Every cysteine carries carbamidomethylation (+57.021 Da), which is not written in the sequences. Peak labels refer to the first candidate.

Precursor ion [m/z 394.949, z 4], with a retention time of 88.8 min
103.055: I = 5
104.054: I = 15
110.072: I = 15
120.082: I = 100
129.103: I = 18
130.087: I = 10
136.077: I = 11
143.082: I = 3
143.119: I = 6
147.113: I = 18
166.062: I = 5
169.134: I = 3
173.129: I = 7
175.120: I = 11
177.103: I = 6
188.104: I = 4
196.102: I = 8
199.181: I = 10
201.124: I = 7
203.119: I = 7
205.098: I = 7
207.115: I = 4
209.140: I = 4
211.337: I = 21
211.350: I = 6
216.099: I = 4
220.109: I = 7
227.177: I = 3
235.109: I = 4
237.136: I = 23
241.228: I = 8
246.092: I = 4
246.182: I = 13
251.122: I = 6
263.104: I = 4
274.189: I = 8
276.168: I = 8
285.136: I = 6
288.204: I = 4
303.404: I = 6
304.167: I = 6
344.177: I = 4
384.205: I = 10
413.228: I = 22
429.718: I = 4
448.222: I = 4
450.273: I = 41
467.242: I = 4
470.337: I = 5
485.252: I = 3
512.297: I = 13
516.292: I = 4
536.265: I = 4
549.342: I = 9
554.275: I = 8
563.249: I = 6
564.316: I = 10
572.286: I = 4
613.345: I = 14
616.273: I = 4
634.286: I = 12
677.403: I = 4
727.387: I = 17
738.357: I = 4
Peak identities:
y1 +R: 175.120
y2 +T: 276.168
y3 +H: 413.228
y3++: 207.115
y4 +V: 512.297
y5 +T: 613.345
y6 +N: 727.387
y7++ +M: 429.718
b2 +VH: 237.136
b3 +F: 384.205
b4 +T: 485.252
b5 +S: 572.286
b4-H2O: 467.242
b5-H2O: 554.275
a2: 209.140
int(TV-CO): 173.129
int(NT-CO): 188.104
int(TV): 201.124
int(NT): 216.099
int(SF): 235.109
int(MN): 246.092
int(HF): 285.136
immonium M: 104.054
immonium H: 110.072
immonium F: 120.082
Plausible peptides: {"VHFTSFMNTVHTR": "99%"}
Chemical formula: C70H105N21O19S | Matched intensity: 50% | Cleavages seen: 11 of 12 | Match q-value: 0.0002 | Organism: Drosophila melanogaster | Observed mass: 1575.767 Da | Residues whose order the peaks leave open: V1-H2

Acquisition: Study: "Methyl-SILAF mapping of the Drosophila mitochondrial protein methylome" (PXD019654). The sample was obtained from Drosophila melanogaster. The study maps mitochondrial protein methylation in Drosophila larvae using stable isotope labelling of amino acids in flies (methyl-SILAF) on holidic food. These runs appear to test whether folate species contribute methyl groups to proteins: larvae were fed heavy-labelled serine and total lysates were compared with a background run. The digesting enzyme was trypsin. The experiment used HCD for fragmentation.